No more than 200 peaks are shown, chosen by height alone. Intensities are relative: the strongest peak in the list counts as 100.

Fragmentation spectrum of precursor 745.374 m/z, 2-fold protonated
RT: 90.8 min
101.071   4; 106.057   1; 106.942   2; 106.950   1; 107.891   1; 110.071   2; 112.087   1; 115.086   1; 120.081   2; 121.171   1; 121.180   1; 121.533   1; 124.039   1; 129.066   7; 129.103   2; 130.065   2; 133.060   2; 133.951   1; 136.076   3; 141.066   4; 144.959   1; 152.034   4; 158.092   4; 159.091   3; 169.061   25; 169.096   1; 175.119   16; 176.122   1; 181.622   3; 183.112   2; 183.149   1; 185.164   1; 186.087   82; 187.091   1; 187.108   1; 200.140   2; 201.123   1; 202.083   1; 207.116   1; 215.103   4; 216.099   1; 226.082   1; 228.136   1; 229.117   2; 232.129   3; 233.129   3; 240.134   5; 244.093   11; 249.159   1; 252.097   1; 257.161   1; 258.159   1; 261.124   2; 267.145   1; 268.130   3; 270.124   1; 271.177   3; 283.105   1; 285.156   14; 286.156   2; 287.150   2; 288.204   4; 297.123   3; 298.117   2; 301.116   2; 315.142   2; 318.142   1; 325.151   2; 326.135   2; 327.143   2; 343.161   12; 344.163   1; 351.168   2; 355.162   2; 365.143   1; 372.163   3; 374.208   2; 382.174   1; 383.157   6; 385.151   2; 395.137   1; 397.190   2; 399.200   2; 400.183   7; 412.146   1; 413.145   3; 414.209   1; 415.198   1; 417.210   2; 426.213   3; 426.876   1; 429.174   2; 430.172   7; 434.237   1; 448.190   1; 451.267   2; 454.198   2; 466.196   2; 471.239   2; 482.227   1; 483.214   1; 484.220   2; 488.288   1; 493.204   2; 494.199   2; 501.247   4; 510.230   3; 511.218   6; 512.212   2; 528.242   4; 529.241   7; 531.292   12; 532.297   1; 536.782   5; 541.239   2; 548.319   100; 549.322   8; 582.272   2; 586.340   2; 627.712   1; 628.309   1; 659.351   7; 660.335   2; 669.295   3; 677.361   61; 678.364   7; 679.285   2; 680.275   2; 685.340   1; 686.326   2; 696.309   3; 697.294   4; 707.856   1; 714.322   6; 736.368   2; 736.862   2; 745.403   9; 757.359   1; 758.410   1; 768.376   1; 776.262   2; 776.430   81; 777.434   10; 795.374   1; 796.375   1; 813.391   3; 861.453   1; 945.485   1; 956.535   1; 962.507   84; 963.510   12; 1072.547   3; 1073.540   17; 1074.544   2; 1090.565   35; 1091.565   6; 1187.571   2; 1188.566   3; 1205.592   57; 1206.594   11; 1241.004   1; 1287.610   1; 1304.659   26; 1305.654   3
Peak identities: y1 175.119; y2 288.204; y3 451.267; y4 548.319; y5 677.361; y6 776.430; y7 962.507; y8 1090.565; y9 1205.592; y10 1304.659; b2 186.087; b3 285.156; b4 400.183; b5 528.242; b6 714.322; b7 813.391; y2-NH3 271.177; y3-NH3 434.237; y4-NH3 531.292; y5-H2O 659.351; y5-NH3 660.335; y6-H2O 758.410; y7-NH3 945.485; y8-H2O 1072.547; y8-NH3 1073.540; y8-H2O++ 536.782; y9-H2O 1187.571; y9-NH3 1188.566; y11-H2O++ 707.856; b2-NH3 169.061; b3-H2O 267.145; b3-NH3 268.130; b4-H2O 382.174; b4-NH3 383.157; b5-H2O 510.230; b5-NH3 511.218; b6-H2O 696.309; b6-NH3 697.294; b7-H2O 795.374; a2 158.092; a3 257.161; a6 686.326; precursor-H2O++ 736.368; precursor-NH3++ 736.862; internal-VD-CO 187.108; internal-QV-CO 200.140; internal-VE-CO 201.123; internal-VD 215.103; internal-DQ-CO 216.099; internal-QV 228.136; internal-VE 229.117; internal-PY-CO 233.129; internal-DQ 244.093; internal-WV-CO 258.159; internal-PY 261.124; internal-WV 286.156; internal-QVD 343.161; internal-PYL 374.208; internal-WVE-H2O 397.190; internal-WVE 415.198; internal-DQW 430.172; internal-VDQW 529.241; immonium Q 101.071; immonium R-NH3 112.087; immonium Y 136.076; immonium W 159.091; y1 isotope 176.122; b2 isotope 187.091; internal-QVD isotope 344.163; y4-NH3 isotope 532.297; y4 isotope 549.322; y5 isotope 678.364; y6 isotope 777.434; y7 isotope 963.510; y8-NH3 isotope 1074.544; y8 isotope 1091.565; y9 isotope 1206.594; y10 isotope 1305.654
ID: GQVDQWVEPYLR, 99%
Modified residues: none | Chemical formula: C68H100N18O20 | Monoisotopic mass: 1488.7361 Da | Explained intensity: 84% | Bonds covered: 10 of 11 | Neutral mass: 1488.733 Da

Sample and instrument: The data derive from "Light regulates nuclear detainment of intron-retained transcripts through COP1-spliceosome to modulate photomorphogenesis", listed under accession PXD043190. Sample source (organism): Arabidopsis thaliana. Sample conditions: genotype: DCS3 overexpression (HA tag); treatment: immunoprecipitation bait DCS3 (HA tag). Proteolytic enzyme: trypsin. Mass spectrometer: Orbitrap Fusion. Fragmentation method: HCD.